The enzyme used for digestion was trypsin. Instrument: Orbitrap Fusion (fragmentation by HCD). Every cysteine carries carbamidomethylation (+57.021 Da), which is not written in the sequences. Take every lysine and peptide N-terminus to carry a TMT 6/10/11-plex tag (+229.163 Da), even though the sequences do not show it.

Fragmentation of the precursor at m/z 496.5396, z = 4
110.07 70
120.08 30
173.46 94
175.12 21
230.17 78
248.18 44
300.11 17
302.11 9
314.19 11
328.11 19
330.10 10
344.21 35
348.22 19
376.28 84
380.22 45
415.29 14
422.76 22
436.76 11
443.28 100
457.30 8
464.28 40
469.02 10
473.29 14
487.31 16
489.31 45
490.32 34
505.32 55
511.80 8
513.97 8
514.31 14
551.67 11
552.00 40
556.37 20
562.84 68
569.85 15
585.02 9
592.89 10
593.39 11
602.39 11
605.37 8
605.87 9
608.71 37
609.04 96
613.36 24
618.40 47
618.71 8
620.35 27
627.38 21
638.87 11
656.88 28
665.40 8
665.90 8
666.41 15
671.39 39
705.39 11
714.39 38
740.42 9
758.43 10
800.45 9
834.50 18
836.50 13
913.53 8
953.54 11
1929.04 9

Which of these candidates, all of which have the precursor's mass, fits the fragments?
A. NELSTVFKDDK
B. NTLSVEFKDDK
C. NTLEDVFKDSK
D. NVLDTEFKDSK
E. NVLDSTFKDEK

(E)
b and y ions matched: 3 for A, 3 for B, 2 for C, 7 for D and 13 for E.

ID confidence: confident
Peaks accounted for: 376.28 y1, 505.32 y2, 620.35 y3, 489.31 y4++, 562.84 y5++, 613.36 y6++, 656.88 y7++, 714.39 y8++, 344.21 b1, 443.28 b2, 556.37 b3, 671.39 b4, 758.43 b5, 487.31 y2-H2O, 705.39 y8-H2O++, 740.42 b5-H2O, 415.29 a2, 120.08 imm. F, 230.17 intact tag